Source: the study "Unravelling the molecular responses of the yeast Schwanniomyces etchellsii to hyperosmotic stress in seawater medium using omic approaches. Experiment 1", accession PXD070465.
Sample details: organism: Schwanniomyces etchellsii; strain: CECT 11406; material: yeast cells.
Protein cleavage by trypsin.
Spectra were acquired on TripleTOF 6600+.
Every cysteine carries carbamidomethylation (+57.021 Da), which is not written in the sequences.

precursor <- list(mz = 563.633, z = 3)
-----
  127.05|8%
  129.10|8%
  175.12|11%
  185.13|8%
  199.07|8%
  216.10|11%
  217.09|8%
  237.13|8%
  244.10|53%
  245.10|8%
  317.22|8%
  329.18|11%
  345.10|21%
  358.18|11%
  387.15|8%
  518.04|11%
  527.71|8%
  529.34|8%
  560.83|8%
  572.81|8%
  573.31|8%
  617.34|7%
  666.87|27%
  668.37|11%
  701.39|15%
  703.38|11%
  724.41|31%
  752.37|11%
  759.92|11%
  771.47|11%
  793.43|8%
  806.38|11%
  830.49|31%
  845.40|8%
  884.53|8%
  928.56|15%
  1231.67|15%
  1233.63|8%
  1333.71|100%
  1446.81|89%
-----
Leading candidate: DGAITSSEVKGDLQLR, probability 99%
PTMs: none | Molecular formula: C70H121N21O27 | Monoisotopic mass: 1687.8741 Da | Cleavages seen: 8 of 15 | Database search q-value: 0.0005 | Residues the ladder does not order: D1-A3, S7-E8, V9-K10, G11-D12, L13-L15
Matched peaks: 244.10 -> b3 | 666.87 -> y12++ | 701.39 -> y6 | 928.56 -> y8 | 1231.67 -> y11 | 175.12 -> y1 | 216.10 -> a3 | 529.34 -> y4 | 572.81 -> y10++